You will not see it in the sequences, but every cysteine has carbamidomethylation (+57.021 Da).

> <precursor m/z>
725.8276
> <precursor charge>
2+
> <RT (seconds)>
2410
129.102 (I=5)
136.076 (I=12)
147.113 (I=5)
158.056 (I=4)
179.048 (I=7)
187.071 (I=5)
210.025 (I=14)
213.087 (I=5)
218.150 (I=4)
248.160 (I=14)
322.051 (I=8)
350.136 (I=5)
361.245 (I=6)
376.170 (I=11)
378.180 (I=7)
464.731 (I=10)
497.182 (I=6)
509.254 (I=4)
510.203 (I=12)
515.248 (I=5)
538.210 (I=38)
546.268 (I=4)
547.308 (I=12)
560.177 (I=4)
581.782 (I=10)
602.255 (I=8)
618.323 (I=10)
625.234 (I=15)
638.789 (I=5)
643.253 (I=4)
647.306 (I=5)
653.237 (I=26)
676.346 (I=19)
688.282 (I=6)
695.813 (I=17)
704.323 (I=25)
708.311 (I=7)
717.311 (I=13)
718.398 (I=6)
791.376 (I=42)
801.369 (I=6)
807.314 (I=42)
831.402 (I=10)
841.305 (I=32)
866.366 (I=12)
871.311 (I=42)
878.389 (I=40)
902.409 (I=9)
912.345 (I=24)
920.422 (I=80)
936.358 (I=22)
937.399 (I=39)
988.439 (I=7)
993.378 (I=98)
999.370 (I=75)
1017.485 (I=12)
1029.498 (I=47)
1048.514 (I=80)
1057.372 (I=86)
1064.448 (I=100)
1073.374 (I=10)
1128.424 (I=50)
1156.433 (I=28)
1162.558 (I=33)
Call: [+43.0058]-NMNKEDEGEITK
Probability: 0.90
Formula: C57H95N17O25S
Theoretical neutral mass: 1449.6406 Da
Explained intensity: 26%
Source protein: Tenascin (TNC, P24821)
Neutral mass: 1449.641 Da
Order not shown by the fragments: G8-E9
Explained peaks:
  920.422 y8
  1048.514 y9
  791.376 y7
  1162.558 y10
  676.346 y6
  248.160 y2
  717.311 precursor-NH3++
  547.308 y5
  1073.374 b9-NH3
  581.782 y10++
  902.409 y8-H2O
  602.255 b10++
  361.245 y3
  129.102 y1-H2O
  638.789 y11-NH3++
  147.113 y1
  647.306 y11++
  158.056 b1
  643.253 b5-NH3

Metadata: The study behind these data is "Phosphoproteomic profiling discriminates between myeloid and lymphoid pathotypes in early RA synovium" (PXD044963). Species: Homo sapiens. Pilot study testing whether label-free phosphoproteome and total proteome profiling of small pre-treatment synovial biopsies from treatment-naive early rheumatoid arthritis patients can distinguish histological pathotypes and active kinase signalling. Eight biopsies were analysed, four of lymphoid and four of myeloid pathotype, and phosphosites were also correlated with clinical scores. Experimental condition: material: synovial tissue biopsy; clinical group: rheumatoid arthritis, myeloid pathotype; treatment: none (treatment-naive); extract: total proteome. Protein cleavage by trypsin. Measured on Q Exactive.